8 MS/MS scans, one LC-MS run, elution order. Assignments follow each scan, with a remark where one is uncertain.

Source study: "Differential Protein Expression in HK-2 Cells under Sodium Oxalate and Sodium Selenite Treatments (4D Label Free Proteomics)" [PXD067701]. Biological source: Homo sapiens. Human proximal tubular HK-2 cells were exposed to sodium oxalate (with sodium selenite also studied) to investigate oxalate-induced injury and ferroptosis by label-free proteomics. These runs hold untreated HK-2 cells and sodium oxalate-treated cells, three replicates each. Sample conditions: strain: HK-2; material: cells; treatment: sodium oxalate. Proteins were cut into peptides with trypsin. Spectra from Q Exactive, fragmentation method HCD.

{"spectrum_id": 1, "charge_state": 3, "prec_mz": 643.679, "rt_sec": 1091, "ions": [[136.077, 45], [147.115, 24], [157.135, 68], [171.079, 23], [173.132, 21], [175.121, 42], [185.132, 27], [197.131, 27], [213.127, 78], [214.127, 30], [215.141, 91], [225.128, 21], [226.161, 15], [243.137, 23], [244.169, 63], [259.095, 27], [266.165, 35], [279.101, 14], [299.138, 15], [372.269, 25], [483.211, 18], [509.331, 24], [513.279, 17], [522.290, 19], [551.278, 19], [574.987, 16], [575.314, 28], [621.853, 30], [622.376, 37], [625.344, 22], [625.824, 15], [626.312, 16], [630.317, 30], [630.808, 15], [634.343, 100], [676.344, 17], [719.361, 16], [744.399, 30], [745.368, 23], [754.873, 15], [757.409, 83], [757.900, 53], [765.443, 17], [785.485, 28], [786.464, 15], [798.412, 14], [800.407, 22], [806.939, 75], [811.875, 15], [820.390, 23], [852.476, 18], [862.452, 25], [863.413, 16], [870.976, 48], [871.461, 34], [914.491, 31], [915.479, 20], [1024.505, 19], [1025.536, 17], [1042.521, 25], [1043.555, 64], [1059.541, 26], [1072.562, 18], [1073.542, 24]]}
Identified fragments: 175.121 y1 +R, 757.409 y12(2+), 806.939 y13(2+) +V, 870.976 y14(2+) +Q, 798.412 y13-17(2+), 862.452 y14-17(2+), 171.079 b2-18, 299.138 b3-18, 136.077 imm(Y)
Interpretation: STQVSVRPLQHTQYER
Posterior probability: 40%
Lower-ranked matches: another sequence or form (confidence 60%)

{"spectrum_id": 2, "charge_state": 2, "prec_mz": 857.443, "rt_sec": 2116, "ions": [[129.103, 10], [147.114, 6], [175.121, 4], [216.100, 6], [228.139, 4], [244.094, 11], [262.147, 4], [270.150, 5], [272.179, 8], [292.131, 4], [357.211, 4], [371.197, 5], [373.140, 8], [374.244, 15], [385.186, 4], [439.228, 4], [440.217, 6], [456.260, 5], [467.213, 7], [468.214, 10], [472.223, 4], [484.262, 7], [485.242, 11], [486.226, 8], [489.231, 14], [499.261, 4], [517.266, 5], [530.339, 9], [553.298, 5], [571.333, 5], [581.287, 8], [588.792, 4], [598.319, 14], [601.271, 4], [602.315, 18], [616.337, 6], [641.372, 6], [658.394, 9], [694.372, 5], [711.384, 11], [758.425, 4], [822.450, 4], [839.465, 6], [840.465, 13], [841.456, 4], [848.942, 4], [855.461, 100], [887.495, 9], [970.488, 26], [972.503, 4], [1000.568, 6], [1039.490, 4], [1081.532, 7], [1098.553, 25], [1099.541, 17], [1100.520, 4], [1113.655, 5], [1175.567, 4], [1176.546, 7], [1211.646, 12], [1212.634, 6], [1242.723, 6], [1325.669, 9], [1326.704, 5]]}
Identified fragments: 175.121 y1 +R, 272.179 y2 +P, 489.231 y4 +GC(+57.02), 602.315 y5 +L, 855.461 y8 +PGV, 970.488 y9 +D, 1098.553 y10 +Q, 1211.646 y11 +L, 1325.669 y12 +N, 616.337 b6, 1081.532 y10-17, 270.150 b3-18, 371.197 b4-18, 485.242 b5-18, 486.226 b5-17, 598.319 b6-18, 216.100 internal-TN, 244.094 internal-QD
Interpretation: VSTTNLQDPGVLGC(+57.02)PR
Posterior probability: 90%
Formula: C71H120N22O25S; Organism: Homo sapiens; Residues the ladder does not order: V1-T4, P9-V11, G13-C14

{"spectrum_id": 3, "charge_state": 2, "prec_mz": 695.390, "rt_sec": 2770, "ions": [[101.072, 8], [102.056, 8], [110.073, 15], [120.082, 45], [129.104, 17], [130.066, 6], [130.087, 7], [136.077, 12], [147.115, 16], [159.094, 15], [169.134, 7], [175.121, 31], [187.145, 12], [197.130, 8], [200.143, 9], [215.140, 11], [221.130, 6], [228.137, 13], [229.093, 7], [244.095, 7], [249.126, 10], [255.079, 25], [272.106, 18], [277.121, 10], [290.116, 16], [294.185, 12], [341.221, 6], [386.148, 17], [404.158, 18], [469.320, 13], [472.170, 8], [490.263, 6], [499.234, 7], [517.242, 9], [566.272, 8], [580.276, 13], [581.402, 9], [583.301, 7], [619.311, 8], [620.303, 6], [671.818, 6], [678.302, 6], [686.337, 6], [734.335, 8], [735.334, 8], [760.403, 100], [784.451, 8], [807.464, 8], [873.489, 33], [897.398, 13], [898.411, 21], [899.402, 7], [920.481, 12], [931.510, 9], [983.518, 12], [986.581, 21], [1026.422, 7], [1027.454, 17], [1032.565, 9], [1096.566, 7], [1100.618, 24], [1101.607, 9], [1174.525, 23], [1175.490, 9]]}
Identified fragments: 147.115 y1 +K, 294.185 y2 +F, 807.464 y7, 583.301 b5, 1096.566 b10, 129.104 y1-18, 130.087 y1-17, 566.272 b5-17, 101.072 imm(Q), 102.056 imm(E), 110.073 imm(H), 120.082 imm(F)
Interpretation: FGQHLATEVIFK
Posterior probability: 55%
Lower-ranked matches: another sequence or form (confidence 45%)

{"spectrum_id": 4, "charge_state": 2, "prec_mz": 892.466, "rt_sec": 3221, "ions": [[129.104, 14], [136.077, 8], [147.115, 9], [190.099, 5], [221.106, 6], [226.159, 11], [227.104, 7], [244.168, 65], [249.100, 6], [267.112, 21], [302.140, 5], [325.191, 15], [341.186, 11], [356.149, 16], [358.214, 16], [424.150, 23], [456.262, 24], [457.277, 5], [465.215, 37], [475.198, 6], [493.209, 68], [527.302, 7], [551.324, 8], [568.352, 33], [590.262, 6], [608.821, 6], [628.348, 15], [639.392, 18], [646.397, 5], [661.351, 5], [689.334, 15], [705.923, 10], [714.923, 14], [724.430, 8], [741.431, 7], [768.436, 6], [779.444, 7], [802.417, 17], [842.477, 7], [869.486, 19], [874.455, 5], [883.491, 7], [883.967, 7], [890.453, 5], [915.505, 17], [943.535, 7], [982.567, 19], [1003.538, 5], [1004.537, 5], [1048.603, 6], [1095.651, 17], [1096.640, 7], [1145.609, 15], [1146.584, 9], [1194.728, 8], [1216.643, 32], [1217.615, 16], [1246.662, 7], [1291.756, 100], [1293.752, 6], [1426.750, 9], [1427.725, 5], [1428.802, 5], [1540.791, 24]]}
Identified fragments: 456.262 y4, 527.302 y5 +A, 628.348 y6 +T, 741.431 y7 +I, 842.477 y8 +T, 943.535 y9 +T, 1145.609 y11 +TT, 1246.662 y12 +T, 883.967 precursor-17(2+), 136.077 imm(Y)
Interpretation: ISSSYTTTTTITAPPSR
Posterior probability: 90%
Formula: C76H126N20O29; Organism: Homo sapiens; Residues the ladder does not order: I1-Y5, P14-R17

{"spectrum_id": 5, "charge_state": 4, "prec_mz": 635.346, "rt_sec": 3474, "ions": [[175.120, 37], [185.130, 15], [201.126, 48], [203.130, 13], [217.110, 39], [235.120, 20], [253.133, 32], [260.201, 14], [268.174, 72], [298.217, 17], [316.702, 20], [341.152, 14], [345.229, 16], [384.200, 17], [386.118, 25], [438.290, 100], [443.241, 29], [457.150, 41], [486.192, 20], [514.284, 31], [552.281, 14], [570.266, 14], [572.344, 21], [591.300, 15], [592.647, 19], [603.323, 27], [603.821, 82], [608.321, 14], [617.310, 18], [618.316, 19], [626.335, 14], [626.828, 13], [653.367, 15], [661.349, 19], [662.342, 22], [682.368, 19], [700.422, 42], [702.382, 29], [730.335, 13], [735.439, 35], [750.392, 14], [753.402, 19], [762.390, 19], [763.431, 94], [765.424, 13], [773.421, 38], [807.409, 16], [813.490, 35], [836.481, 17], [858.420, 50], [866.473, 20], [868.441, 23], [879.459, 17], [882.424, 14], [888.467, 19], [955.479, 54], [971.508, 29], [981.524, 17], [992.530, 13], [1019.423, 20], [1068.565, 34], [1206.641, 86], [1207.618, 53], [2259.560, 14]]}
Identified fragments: 175.120 y1 +R, 682.368 y5, 753.402 y6 +A, 981.524 y8 +DL, 1206.641 y10 +PQ, 603.821 y10(2+), 653.367 y11(2+) +V, 888.467 y16(2+), 592.647 y16(3+), 438.290 b4, 268.174 b5(2+) +P, 316.702 b6(2+) +P, 763.431 b7 +M, 879.459 y16-18(2+), 608.321 b12-18(2+), 735.439 a7, 341.152 internal-PQD
Interpretation: RAPLPPMPASQSVPQDLAHIQER
Posterior probability: 90%
Formula: C110H180N34O33S; Organism: Homo sapiens; Residues the ladder does not order: R1-L4, P8-S12, P14-Q15, D16-L17, H19-E22

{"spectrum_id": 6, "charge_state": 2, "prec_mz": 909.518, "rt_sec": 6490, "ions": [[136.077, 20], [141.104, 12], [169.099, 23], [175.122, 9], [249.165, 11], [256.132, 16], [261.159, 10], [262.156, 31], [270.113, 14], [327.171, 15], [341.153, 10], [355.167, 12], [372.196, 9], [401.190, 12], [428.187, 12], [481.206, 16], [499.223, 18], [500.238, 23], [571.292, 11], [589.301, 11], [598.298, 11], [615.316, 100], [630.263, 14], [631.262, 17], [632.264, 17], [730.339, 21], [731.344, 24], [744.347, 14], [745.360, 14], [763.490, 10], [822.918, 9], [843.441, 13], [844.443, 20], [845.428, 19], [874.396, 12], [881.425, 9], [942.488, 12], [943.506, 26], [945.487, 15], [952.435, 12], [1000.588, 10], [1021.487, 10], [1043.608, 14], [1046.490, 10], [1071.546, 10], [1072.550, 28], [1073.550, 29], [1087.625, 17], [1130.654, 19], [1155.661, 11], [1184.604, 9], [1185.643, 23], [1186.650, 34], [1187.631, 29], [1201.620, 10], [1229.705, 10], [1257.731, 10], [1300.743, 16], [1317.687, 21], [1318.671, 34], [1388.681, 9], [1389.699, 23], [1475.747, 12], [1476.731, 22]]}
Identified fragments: 1043.608 y9, 1130.654 y10 +S, 1229.705 y11 +V, 1300.743 y12 +A, 589.301 b6, 1072.550 b11, 401.190 b4-18, 571.292 b6-18, 1073.550 b11 iso1
Interpretation: SPFSVAVSPSLDLSKIK(+43.01)
Posterior probability: 20%
Lower-ranked matches: SPFSVAVSPSLDLSK(+43.01)IK (confidence 15%); another sequence or form (confidence 65%)

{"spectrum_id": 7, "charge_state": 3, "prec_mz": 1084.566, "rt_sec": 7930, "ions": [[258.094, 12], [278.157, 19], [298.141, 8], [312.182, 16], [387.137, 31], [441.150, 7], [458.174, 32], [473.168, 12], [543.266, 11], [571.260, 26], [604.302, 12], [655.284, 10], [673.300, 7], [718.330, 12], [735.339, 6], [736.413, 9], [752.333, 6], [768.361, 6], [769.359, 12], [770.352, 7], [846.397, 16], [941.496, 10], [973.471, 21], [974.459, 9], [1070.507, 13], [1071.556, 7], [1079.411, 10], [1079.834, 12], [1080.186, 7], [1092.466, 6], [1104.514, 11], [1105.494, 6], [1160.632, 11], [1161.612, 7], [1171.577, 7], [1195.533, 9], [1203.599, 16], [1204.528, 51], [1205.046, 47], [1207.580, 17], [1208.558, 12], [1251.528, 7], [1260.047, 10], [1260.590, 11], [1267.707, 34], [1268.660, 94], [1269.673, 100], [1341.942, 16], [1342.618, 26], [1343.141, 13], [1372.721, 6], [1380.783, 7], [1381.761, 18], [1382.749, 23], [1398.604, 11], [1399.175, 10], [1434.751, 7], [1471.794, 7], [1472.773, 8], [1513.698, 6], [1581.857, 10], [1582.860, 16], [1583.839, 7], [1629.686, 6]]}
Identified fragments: 973.471 y8, 1104.514 y9 +M, 1513.698 y12 +YFV, 1160.632 b10, 1372.721 b12 +PD, 1471.794 b13 +V, 736.413 b13(2+), 1472.773 b26-18(2+)
Interpretation: LLLHSDRDPIPDVPAVYFVMPTEENIDR
Posterior probability: 60%
Lower-ranked matches: another sequence or form (confidence 40%)

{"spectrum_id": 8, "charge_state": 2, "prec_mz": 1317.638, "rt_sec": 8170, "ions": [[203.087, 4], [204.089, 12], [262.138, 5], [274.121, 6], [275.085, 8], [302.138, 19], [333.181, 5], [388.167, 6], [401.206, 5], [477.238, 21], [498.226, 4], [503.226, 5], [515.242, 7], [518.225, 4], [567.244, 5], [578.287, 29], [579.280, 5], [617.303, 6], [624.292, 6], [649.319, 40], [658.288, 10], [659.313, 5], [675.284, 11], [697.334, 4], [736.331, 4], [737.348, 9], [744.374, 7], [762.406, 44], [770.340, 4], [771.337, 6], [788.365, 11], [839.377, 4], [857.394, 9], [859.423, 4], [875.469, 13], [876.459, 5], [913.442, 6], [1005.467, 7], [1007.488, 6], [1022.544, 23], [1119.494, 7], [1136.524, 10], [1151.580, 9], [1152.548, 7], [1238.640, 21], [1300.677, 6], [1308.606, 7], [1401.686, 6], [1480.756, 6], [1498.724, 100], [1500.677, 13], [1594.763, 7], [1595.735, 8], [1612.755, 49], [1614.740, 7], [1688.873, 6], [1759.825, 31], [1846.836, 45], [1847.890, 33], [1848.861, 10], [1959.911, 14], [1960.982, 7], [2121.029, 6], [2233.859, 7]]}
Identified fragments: 262.138 y2 +DK, 333.181 y3 +A, 477.238 y5 +GS, 578.287 y6 +T, 649.319 y7 +A, 762.406 y8 +L, 875.469 y9 +I, 1022.544 y10 +F, 1151.580 y11 +E, 1238.640 y12 +S, 1401.686 y13 +Y, 1498.724 y14 +P, 1612.755 y15 +N, 1759.825 y16 +F, 302.138 b3 +TAE, 401.206 b4 +V, 515.242 b5 +N, 675.284 b6 +C(+57.02), 788.365 b7 +L, 1136.524 b10 +SFN, 1480.756 y14-18, 1594.763 y15-18, 1595.735 y15-17, 498.226 b5-17, 770.340 b7-18, 771.337 b7-17, 857.394 b8-18, 1119.494 b10-17, 1308.606 precursor-18(2+), 388.167 internal-NC(+57.02)L
Interpretation: TAEVNC(+57.02)LSFNPYSEFILATGSADK
Posterior probability: 99%
Formula: C116H176N28O40S; Residues the ladder does not order: T1-E3, G20-S21, D23-K24